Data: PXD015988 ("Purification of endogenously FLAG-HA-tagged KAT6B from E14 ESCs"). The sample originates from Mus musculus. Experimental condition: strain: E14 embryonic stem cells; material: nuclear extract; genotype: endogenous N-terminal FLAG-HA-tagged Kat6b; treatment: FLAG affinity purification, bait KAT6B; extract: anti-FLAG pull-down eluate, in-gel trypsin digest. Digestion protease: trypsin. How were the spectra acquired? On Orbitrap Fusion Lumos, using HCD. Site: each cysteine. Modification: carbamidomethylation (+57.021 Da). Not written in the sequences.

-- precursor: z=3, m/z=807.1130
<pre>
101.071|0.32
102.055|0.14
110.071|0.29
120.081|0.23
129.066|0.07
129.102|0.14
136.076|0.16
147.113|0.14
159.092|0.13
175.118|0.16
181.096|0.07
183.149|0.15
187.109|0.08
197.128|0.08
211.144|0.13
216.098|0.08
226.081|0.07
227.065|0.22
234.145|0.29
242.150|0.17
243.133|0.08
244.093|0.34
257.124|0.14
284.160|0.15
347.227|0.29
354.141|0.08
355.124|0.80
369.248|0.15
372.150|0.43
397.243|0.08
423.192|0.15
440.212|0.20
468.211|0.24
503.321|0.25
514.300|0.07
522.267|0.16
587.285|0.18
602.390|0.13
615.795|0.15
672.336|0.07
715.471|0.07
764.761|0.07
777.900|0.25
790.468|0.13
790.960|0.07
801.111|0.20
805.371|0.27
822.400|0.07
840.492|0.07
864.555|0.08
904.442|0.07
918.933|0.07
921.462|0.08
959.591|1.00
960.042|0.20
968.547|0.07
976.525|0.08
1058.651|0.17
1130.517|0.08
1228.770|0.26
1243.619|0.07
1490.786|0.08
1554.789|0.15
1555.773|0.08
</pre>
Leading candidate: QDQIQQVVN(deam)HGLVPFLVGVLSK
How sure: very likely, 90%
Close rivals: n/a
Formula: C110H179N29O32 | Mass error: -4.1 ppm | Bond coverage: 12 of 21 | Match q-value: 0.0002 | Taxon: Mus musculus | Precursor neutral mass: 2418.317 Da | Residues the ladder does not order: Q1-D2, I4-V7, V8-H10, G11-L12, P14-F15, G18-V19
Matched peaks:
<pre>
101.071|0.32 (a1+)
102.055|0.14 (?)
110.071|0.29 (immonium H)
120.081|0.23 (immonium F)
129.066|0.07 (?)
129.102|0.14 (y1-H2O+)
136.076|0.16 (?)
147.113|0.14 (y1+)
159.092|0.13 (?)
175.118|0.16 (?)
181.096|0.07 (?)
183.149|0.15 (?)
187.109|0.08 (?)
197.128|0.08 (int. VP)
211.144|0.13 (?)
216.098|0.08 (a2+)
226.081|0.07 (b2-H2O+)
227.065|0.22 (b2-NH3+)
234.145|0.29 (y2+)
242.150|0.17 (int. QI)
243.133|0.08 (?)
244.093|0.34 (b2+)
257.124|0.14 (int. QQ)
284.160|0.15 (?)
347.227|0.29 (y3+)
354.141|0.08 (b3-H2O+)
355.124|0.80 (b3-NH3+)
369.248|0.15 (int. LVGV)
372.150|0.43 (b3+)
397.243|0.08 (?)
423.192|0.15 (?)
440.212|0.20 (?)
468.211|0.24 (b4-NH3+)
503.321|0.25 (y5+)
514.300|0.07 (int. PFLVG)
522.267|0.16 (?)
587.285|0.18 (b10-H2O++)
602.390|0.13 (y6+)
615.795|0.15 (b11-H2O++)
672.336|0.07 (b12-H2O++)
715.471|0.07 (y7+)
764.761|0.07 (?)
777.900|0.25 (?)
790.468|0.13 (y15++)
790.960|0.07 (?)
801.111|0.20 (parent-H2O+++)
805.371|0.27 (?)
822.400|0.07 (b7-H2O+)
840.492|0.07 (?)
864.555|0.08 (?)
904.442|0.07 (?)
918.933|0.07 (?)
921.462|0.08 (b8-H2O+)
959.591|1.00 (y9+)
960.042|0.20 (?)
968.547|0.07 (?)
976.525|0.08 (?)
1058.651|0.17 (y10+)
1130.517|0.08 (?)
1228.770|0.26 (y12+)
1243.619|0.07 (?)
1490.786|0.08 (?)
1554.789|0.15 (?)
1555.773|0.08 (?)
</pre>